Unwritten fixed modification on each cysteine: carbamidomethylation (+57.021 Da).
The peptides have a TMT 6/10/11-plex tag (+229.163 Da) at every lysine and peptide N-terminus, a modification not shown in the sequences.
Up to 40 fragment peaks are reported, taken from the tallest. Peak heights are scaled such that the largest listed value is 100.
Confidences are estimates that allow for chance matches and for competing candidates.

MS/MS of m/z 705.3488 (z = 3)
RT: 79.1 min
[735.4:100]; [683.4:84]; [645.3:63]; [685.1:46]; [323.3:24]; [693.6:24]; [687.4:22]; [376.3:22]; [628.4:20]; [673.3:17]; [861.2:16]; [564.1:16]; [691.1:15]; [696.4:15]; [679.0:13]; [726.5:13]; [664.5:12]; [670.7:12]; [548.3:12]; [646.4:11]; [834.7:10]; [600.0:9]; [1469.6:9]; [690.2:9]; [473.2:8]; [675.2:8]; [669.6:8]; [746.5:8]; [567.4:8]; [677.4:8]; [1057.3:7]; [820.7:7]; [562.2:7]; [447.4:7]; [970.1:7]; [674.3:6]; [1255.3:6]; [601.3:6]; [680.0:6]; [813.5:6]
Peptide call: CLCNEGYELTPDGK
P(correct): 99%
Mass error: +0.9 ppm | Intensity explained: 51% | Bond coverage: 7 of 13 | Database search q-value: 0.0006 | Protein: Fibrillin-2 (FBN2, P35556) | Position in protein: 1999-2012 | Observed mass: 2113.025 Da | Stretches of unproven order: C1-N4, E5-Y7, D12-G13
Fragment annotation: 376.3 = y1; 548.3 = y3; 645.3 = y4; 323.3 = y4 2+; 746.5 = y5; 669.6 = y10 2+; 564.1 = b7 2+; 1255.3 = b8; 685.1 = b9 2+; 1469.6 = b10; 735.4 = b10 2+; 567.4 = y8-H2O 2+; 628.4 = b8 2+ or y4-NH3; 726.5 = y11 2+ or b10-H2O 2+; 646.4 = y4 iso1

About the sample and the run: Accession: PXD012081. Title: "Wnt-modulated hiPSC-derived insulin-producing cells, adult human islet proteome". The biological material was derived from Homo sapiens. The sample: run type: fraction series; material: hiPSC-derived pancreatic endocrine cells and adult pancreatic islets (mixed in TMT pool); extract: basic pH reversed-phase peptide fraction. Proteins were subjected to digestion with trypsin. The mass spectrometer used was Orbitrap Fusion, with CID as the fragmentation method. MS2 resolution: low (0.5 m/z tolerance).